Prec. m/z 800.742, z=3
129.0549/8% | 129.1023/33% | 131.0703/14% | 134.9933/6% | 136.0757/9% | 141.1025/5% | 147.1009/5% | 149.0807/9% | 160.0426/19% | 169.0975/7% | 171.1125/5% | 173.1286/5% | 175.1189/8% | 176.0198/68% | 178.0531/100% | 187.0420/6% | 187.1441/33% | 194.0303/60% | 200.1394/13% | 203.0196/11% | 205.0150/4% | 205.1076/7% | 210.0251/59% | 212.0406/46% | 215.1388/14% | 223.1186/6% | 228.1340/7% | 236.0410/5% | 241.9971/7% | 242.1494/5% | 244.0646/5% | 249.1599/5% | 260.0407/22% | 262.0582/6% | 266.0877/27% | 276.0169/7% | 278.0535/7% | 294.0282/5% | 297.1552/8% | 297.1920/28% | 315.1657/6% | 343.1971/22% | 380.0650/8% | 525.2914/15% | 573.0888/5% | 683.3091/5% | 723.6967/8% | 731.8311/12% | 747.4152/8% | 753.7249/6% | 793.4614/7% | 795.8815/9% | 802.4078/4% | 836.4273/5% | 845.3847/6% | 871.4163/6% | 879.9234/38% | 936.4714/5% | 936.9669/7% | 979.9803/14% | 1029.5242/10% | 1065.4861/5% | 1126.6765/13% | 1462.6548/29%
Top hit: TLQVSLPAKPANDNDEFEKQR - 99%
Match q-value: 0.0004; Taxon: Mus musculus; Measured neutral mass: 2399.204 Da; Order taken from the database: T1-L2, P7-A8, A11-D13, N14-D15, E16-Q20
Assigned peaks: 175.1189 = y1, 187.1441 = a2, 215.1388 = b2, 297.1552 = int(QVS-H2O), 297.1920 = int(PAK), 315.1657 = int(QVS), 343.1971 = b3, 683.3091 = y11++, 731.8311 = y12++, 795.8815 = y13++, 836.4273 = y6, 871.4163 = y15-NH3++, 879.9234 = y15++, 936.4714 = y16++, 936.9669 = y16++ isotope, 979.9803 = y17++, 1029.5242 = y18++, 1065.4861 = y8, 1462.6548 = y12

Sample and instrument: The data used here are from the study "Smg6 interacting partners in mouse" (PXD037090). Source organism: Mus musculus. Experimental condition: material: testis lysate; treatment: immunoprecipitation with anti-SMG6. The protease used was trypsin. Recorded with HCD fragmentation (instrument: LTQ Orbitrap Elite).